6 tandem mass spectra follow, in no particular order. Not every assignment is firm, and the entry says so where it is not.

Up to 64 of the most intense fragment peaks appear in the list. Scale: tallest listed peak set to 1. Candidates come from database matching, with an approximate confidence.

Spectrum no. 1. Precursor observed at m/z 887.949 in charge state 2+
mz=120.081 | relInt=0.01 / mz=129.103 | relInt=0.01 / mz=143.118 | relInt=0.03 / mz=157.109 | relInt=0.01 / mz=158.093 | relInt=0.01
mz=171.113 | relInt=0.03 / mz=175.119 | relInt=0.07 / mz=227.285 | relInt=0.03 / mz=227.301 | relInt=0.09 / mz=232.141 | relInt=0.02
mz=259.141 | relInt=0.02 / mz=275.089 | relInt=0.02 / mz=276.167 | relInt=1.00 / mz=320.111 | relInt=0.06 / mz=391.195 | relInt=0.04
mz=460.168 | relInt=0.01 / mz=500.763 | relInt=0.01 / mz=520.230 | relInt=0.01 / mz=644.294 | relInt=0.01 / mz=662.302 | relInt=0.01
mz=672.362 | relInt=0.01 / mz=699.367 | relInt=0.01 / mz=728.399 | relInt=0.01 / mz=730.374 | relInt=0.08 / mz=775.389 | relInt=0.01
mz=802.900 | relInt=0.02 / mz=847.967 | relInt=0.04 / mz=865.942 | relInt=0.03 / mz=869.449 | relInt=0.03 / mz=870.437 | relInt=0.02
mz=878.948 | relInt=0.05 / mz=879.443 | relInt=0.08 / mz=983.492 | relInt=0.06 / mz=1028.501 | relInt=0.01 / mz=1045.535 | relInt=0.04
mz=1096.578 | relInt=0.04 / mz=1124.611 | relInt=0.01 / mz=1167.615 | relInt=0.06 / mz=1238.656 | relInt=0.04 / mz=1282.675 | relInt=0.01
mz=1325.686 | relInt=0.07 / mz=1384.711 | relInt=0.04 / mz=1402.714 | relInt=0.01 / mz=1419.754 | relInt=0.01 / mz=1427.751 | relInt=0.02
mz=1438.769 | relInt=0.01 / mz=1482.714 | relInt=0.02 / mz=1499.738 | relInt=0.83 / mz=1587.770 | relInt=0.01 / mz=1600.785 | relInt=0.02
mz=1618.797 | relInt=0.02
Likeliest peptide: GLC[Methylthio]LSAALNRPLEDTR
Conf.: near certain, 99%
Lower-ranked matches: nothing close
PTMs: methylthio (MMTS) blocking on C3
Molecular formula: C73H127N23O24S2
Backbone bonds with an ion: 9 of 15
Matched peaks: 143.118 -> a2; 157.109 -> y1-H2O; 158.093 -> y1-NH3; 171.113 -> b2; 175.119 -> y1; 259.141 -> y2-NH3; 276.167 -> y2; 320.111 -> b3; 391.195 -> y3; 500.763 -> y8++; 520.230 -> b5; 644.294 -> b7-H2O; 662.302 -> b7; 728.399 -> y13++; 730.374 -> y6; 775.389 -> b8; 802.900 -> y14++; 869.449 -> y7-NH3; 878.948 -> precursor-H2O++; 879.443 -> precursor-NH3++; 983.492 -> y8-NH3; 1028.501 -> b10-NH3; 1045.535 -> b10; 1096.578 -> y9-NH3; 1167.615 -> y10-NH3; 1325.686 -> y12-NH3; 1384.711 -> b13; 1438.769 -> y13-NH3; 1482.714 -> b14-NH3; 1499.738 -> b14; 1587.770 -> y14-NH3; 1600.785 -> b15

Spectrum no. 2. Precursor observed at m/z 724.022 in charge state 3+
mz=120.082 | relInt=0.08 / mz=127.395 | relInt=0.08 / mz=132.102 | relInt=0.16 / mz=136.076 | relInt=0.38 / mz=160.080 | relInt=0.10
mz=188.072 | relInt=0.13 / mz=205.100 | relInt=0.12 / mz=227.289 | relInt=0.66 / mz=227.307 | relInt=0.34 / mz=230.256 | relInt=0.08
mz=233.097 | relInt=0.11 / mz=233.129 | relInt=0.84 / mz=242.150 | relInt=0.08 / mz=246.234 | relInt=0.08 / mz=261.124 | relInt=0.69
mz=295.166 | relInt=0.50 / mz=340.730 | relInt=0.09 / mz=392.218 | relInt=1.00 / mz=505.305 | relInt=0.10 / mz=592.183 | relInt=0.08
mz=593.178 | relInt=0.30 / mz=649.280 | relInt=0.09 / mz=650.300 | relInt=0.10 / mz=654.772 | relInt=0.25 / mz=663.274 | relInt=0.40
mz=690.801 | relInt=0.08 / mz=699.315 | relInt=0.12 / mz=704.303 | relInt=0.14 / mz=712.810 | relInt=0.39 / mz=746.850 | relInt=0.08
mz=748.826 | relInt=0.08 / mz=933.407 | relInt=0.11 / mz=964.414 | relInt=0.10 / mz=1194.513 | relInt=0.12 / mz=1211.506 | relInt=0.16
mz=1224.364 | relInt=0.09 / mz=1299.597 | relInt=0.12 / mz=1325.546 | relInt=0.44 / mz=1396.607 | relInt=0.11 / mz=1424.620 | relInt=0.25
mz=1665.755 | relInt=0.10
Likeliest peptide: MTEVNRSDYDNVIGALPYL
Conf.: near certain, 99%
Lower-ranked matches: nothing close
PTMs: none
Molecular formula: C95H148N24O32S
Backbone bonds with an ion: 9 of 18
Source protein: Large ribosomal subunit protein bL35c (RPL35, Q8VZ55)
Species: Arabidopsis thaliana
Matched peaks: 132.102 -> y1; 136.076 -> imm(Y); 205.100 -> a2; 233.097 -> b2; 233.129 -> internal PY-CO; 242.150 -> internal IGA; 261.124 -> internal PY; 295.166 -> y2; 392.218 -> y3; 505.305 -> y4; 654.772 -> b11-NH3++; 663.274 -> b11++; 704.303 -> b12-NH3++; 712.810 -> b12++; 933.407 -> b8; 1211.506 -> b10; 1325.546 -> b11; 1424.620 -> b12; 1665.755 -> b15

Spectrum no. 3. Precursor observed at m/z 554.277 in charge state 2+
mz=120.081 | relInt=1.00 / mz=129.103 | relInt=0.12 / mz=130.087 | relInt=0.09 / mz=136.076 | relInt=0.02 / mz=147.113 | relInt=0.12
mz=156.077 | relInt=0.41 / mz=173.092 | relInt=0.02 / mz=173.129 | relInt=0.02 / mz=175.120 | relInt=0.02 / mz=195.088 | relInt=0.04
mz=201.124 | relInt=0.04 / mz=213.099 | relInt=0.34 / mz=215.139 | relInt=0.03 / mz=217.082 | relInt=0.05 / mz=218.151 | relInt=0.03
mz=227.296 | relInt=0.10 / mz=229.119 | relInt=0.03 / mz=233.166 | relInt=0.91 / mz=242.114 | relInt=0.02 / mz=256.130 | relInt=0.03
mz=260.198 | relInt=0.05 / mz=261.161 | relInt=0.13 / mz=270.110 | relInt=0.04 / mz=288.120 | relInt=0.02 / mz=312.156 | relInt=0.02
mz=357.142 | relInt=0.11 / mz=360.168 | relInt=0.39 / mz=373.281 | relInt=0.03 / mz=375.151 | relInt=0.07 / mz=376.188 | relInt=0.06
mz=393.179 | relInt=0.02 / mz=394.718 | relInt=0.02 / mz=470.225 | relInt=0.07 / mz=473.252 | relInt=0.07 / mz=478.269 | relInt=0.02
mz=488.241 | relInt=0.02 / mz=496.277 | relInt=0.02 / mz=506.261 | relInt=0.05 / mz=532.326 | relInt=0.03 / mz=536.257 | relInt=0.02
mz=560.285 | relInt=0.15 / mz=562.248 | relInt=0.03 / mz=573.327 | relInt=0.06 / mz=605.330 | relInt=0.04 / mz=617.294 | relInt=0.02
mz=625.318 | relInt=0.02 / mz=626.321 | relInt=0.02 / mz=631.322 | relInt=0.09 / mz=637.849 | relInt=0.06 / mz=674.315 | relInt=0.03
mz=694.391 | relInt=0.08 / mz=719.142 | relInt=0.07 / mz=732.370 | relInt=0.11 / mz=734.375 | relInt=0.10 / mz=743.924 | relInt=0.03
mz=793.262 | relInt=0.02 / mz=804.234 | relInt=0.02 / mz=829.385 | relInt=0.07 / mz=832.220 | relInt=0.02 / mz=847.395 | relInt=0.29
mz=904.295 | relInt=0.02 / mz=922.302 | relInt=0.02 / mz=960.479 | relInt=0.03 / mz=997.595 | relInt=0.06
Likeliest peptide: FIDTASIFGH
Conf.: near certain, 99%
Lower-ranked matches: nothing close
PTMs: none
Molecular formula: C52H74N12O15
Backbone bonds with an ion: 9 of 9
Matched peaks: 120.081 -> imm(F); 156.077 -> y1; 173.092 -> internal TA; 173.129 -> internal SI-CO; 195.088 -> y2-H2O; 201.124 -> internal SI; 213.099 -> y2; 217.082 -> internal DT; 229.119 -> internal ID; 233.166 -> a2; 261.161 -> b2; 270.110 -> internal DTA-H2O; 288.120 -> internal DTA; 360.168 -> y3; 375.151 -> internal DTAS; 376.188 -> b3; 473.252 -> y4; 560.285 -> y5; 617.294 -> b6-H2O; 631.322 -> y6; 732.370 -> y7; 829.385 -> y8-H2O; 847.395 -> y8; 960.479 -> y9

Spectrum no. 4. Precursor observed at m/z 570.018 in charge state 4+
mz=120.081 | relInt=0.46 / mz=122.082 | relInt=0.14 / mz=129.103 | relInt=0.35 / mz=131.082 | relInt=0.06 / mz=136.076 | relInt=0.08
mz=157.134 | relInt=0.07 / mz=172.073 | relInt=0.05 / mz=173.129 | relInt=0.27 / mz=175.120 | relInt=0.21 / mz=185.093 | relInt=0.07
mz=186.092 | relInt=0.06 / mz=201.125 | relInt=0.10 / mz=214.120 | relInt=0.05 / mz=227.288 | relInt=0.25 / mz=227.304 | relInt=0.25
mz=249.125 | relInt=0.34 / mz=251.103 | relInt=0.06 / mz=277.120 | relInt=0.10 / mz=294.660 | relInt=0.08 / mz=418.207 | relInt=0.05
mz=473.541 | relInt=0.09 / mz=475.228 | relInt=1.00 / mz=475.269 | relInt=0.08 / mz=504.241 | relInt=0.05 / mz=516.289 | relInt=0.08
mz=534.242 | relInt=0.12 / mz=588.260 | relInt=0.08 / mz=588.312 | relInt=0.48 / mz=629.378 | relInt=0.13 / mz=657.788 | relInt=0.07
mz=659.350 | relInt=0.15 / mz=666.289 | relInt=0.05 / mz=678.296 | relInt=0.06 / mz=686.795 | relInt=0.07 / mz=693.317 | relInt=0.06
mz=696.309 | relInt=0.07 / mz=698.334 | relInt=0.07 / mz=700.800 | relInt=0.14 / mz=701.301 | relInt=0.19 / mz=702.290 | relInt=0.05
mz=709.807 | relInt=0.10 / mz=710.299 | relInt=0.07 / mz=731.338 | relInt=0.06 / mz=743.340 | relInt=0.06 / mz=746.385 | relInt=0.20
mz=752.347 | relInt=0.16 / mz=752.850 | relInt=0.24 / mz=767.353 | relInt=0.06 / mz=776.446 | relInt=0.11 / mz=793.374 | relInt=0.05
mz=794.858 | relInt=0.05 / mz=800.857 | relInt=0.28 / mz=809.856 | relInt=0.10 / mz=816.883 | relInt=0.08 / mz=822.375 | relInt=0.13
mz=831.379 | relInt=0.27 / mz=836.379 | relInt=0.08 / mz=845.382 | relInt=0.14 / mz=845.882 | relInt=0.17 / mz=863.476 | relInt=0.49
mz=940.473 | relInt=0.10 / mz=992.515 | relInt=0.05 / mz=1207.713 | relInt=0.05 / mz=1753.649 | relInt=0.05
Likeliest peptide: AKEDMLNQLYSSISAIGNER and a calcium ion in place of two protons (+37.947 Da), position not fixed by the fragments
Conf.: toss-up, 40%
Lower-ranked matches: nothing close
Matched peaks: 136.076 -> imm(Y); 175.120 -> y1; 294.660 -> y5++; 418.207 -> y3; 475.228 -> y4; 588.312 -> y5; 659.350 -> y6; 666.289 -> b11++; 700.800 -> b12-H2O++; 701.301 -> b12-H2O++ 13C; 709.807 -> b12++; 746.385 -> y7; 800.857 -> b14-H2O++; 809.856 -> b14++; 836.379 -> b15-H2O++; 845.382 -> b15++; 845.882 -> b15++ 13C

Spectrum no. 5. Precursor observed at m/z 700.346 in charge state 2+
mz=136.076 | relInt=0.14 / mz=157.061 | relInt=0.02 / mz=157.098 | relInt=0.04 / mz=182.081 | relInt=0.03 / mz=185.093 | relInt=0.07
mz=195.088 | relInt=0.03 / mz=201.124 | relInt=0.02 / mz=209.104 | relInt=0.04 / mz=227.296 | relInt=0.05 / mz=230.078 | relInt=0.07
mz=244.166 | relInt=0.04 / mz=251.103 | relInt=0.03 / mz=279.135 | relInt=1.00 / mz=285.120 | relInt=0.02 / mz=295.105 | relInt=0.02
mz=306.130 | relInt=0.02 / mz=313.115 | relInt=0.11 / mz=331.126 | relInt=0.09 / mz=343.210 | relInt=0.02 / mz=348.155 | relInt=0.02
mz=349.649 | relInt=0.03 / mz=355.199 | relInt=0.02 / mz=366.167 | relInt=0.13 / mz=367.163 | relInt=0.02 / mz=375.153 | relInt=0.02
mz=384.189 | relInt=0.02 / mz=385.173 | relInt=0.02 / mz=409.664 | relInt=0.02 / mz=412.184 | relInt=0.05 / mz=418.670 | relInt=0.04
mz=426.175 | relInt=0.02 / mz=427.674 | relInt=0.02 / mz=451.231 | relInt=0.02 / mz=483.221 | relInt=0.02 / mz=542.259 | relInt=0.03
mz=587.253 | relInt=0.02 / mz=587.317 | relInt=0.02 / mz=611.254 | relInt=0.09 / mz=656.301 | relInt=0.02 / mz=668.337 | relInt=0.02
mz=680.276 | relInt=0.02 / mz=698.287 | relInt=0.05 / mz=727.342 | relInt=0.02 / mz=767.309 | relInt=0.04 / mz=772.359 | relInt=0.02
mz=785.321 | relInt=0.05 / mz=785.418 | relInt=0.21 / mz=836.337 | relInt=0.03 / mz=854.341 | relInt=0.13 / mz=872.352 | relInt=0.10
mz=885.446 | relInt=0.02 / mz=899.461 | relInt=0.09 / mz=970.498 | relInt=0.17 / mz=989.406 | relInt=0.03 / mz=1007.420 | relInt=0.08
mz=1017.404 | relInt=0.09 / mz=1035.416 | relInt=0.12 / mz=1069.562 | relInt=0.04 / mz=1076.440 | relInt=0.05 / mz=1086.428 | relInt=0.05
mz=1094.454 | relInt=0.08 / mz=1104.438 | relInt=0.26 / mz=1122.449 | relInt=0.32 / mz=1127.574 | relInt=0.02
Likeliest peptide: NN[Deamidated]TVANPTSQQPK
Conf.: toss-up, 50%
Lower-ranked matches: N[Deamidated]NTVANPTSQQPK (toss-up, 45%)
The doubt is over which residue is modified.
Matched peaks under the best match: 230.078 -> b2; 244.166 -> y2; 313.115 -> b3-H2O; 331.126 -> b3; 355.199 -> y3-NH3; 412.184 -> b4-H2O; 483.221 -> b5-H2O; 587.317 -> y5; 785.418 -> y7; 899.461 -> y8; 970.498 -> y9; 1069.562 -> y10

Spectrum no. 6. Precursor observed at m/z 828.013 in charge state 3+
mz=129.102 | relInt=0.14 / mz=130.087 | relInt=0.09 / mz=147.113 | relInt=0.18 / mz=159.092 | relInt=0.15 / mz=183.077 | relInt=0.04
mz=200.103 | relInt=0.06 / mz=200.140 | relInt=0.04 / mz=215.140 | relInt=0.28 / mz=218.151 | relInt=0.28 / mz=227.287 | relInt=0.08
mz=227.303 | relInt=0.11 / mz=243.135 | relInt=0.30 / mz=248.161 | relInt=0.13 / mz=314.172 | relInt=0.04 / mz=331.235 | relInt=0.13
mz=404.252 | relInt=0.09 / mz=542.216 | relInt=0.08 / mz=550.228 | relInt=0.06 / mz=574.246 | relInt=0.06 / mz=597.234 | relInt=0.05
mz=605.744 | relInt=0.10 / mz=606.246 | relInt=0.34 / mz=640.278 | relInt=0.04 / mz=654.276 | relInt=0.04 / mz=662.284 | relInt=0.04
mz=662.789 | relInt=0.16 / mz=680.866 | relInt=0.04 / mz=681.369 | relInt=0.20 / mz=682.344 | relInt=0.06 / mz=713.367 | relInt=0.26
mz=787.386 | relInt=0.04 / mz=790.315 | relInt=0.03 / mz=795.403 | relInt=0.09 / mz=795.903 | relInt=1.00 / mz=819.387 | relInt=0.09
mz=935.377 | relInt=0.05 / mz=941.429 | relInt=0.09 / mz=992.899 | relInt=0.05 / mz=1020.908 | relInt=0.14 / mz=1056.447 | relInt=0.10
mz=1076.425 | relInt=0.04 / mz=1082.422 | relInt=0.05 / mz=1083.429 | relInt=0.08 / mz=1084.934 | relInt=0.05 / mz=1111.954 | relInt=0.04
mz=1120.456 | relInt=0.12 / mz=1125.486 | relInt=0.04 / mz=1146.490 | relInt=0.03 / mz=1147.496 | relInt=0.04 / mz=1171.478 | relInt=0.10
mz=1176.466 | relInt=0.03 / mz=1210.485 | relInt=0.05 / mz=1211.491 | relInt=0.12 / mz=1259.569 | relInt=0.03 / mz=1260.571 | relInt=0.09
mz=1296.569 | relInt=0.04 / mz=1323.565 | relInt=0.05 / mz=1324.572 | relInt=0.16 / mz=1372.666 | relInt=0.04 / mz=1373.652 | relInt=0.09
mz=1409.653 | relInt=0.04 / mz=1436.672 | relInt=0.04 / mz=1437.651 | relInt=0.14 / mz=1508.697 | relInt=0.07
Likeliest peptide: LEAQGNSTGGTSWDDGSDYDGVTK and a sodium ion in place of a proton (+21.982 Da), position not fixed by the fragments
Conf.: toss-up, 40%
Lower-ranked matches: nothing close
Matched peaks: 129.102 -> y1-H2O; 130.087 -> y1-NH3; 147.113 -> y1; 159.092 -> imm(W); 215.140 -> a2; 243.135 -> b2; 248.161 -> y2; 314.172 -> b3; 404.252 -> y4; 597.234 -> y11++; 682.344 -> y6; 935.377 -> y18++; 941.429 -> y9; 1020.908 -> y20++; 1056.447 -> y10; 1076.425 -> y21-NH3++; 1084.934 -> y21++; 1120.456 -> y22++; 1176.466 -> y23-NH3++

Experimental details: Sample source (organism): Arabidopsis thaliana. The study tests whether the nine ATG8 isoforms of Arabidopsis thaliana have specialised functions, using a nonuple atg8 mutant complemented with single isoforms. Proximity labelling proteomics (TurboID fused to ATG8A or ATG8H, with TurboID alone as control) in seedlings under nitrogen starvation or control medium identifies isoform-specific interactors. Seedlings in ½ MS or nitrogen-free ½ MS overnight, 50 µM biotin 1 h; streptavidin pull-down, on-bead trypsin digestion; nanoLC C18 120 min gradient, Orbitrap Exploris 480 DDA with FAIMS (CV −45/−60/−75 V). The sample: strain: Col-0; material: seedlings, 7-day-old; extract: streptavidin pull-down of biotinylated proteins, on-bead trypsin digest. Digestion protease: trypsin. Instrument and fragmentation method: Orbitrap Exploris 480, HCD.